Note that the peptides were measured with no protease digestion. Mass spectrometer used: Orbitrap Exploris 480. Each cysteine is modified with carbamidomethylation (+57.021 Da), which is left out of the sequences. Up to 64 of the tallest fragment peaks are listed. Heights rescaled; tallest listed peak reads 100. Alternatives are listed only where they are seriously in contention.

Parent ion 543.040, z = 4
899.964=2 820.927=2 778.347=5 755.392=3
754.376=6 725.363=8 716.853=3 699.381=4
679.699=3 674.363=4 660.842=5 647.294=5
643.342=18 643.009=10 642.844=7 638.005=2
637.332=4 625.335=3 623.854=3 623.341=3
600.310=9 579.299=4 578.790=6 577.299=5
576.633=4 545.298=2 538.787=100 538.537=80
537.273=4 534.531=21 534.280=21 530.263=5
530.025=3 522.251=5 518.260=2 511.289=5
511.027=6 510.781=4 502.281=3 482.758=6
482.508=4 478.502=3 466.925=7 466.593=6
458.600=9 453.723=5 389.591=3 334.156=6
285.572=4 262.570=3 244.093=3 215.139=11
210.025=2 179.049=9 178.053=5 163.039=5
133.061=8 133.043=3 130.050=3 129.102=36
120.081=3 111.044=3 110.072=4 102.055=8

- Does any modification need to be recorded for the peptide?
  No, none to report.

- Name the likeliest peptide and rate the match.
  ELKASGGEIKIHKMEQKEN, 0.99

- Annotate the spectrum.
  a1 at 102.06, H immonium at 110.07, y1 at 133.06, a2 at 215.14, y2-H2O at 244.09, y7 2+ at 453.72, y11 3+ at 466.59, y11 3+ 13C at 466.93, y17 4+ at 482.51, y17 4+ 13C at 482.76, y18 4+ at 510.78, y18 4+ 13C at 511.03, b5-H2O at 511.29, y4 at 518.26, y8 2+ at 522.25, parent-H2O 4+ at 538.54, parent-NH3 4+ at 538.79, y15 3+ at 576.63, y9 2+ at 578.79, y16 3+ at 600.31, b12-NH3 2+ at 623.85, b7-H2O at 625.34, y10 2+ at 642.84, y17 3+ at 643.01, b7 at 643.34, y5 at 647.29, b18 3+ at 679.70, y11 2+ at 699.38, b8-H2O at 754.38, y12-NH3 2+ at 755.39, y6 at 778.35, y14 2+ at 820.93, y16 2+ at 899.96